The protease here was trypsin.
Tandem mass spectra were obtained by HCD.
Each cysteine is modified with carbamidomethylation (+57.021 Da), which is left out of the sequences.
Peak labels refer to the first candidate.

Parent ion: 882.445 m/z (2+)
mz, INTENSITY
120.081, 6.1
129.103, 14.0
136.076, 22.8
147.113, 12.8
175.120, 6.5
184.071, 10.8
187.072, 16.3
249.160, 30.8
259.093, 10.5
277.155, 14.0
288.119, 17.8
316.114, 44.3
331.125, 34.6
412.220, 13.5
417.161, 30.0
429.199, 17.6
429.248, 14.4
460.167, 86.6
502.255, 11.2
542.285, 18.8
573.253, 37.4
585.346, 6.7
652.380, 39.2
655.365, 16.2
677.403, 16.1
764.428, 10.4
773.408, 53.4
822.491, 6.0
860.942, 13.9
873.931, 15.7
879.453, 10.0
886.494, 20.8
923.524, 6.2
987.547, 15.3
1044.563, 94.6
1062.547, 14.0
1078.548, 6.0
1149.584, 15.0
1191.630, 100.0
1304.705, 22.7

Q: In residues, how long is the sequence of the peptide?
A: Residues: 16.

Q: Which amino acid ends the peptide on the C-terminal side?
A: Residue: lysine (K).

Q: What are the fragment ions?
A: 147.113 -> y1 +K | 429.248 -> y4 +PNA | 585.346 -> y5 +R | 773.408 -> y7 +GM | 886.494 -> y8 +I | 987.547 -> y9 +T | 1044.563 -> y10 +G | 1191.630 -> y11 +F | 1304.705 -> y12 +I | 331.125 -> b3 +[+43.0058]-TGE | 460.167 -> b4 +E | 573.253 -> b5 +I | 129.103 -> y1-H2O | 412.220 -> y4-NH3 | 184.071 -> b2-H2O | 873.931 -> parent-NH3++ | 187.072 -> internal-GE | 259.093 -> internal-EE | 316.114 -> internal-GEE | 429.199 -> internal-GEEI | 120.081 -> imm. F

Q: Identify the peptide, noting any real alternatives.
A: [+43.0058]-TGEEIFGTIGMRPNAK
Probability correct: 99%
Could also be: -

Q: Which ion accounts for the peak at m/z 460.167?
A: m/z 460.167 is due to b4, that is, the first 4 residues (TGEE), charge 1+.

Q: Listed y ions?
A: y1, y4, y5, y7, y8, y9, y10, y11 and y12.